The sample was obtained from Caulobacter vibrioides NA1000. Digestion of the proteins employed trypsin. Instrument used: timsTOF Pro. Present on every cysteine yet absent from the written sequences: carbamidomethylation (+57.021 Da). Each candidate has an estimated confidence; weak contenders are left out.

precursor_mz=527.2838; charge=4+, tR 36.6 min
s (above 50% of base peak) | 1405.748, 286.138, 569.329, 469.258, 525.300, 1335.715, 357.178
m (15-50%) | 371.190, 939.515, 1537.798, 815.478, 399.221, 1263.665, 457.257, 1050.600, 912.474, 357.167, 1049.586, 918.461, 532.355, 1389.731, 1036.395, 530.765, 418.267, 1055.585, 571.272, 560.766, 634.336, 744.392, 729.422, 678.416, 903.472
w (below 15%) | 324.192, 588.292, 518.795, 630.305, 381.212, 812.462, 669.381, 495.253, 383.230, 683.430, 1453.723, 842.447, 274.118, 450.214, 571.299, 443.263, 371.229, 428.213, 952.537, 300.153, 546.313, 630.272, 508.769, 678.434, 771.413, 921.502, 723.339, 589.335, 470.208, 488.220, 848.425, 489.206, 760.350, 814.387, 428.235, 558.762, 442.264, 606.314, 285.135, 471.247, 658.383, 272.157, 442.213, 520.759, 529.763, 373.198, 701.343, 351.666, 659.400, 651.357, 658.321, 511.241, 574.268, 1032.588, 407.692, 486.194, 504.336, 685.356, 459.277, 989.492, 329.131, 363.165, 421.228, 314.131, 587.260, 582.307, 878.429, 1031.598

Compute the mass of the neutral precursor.
Taking the proton mass 1.00728 off the m/z and then multiplying by 4 gives 2105.106 Da.

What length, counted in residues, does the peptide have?
The peptide is 20 residues long.

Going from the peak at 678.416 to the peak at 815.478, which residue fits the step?
Here the gap is 137.062, a match for histidine (H) with its residue mass of 137.059.

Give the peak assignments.
286.138 int(AVD)
357.178 int(AVDA)
371.229 a4
381.212 b4-H2O
399.221 b4
418.267 y4
469.258 int(HFLA)
525.300 y9++
569.329 b6
589.335 y10++
678.416 y6
771.413 b8
815.478 y7
842.447 b9
952.537 y8
1049.586 y9
1335.715 y12
1389.731 y13-NH3
1537.798 y14

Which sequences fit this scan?
IAVDAVMAASQPHHFLAVTK
Assignment confidence: secure, 99%

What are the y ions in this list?
y4, y6, y7, y8, y9, y10, y12 and y14.

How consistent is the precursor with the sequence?
The deviation from the calculated m/z of 527.2846 is -1.5 ppm.

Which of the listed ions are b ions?
b4, b6, b8 and b9.

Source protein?
Phospho-2-dehydro-3-deoxyheptonate aldolase (CCNA_01463, A0A0H3C6M7), residues 206 to 225.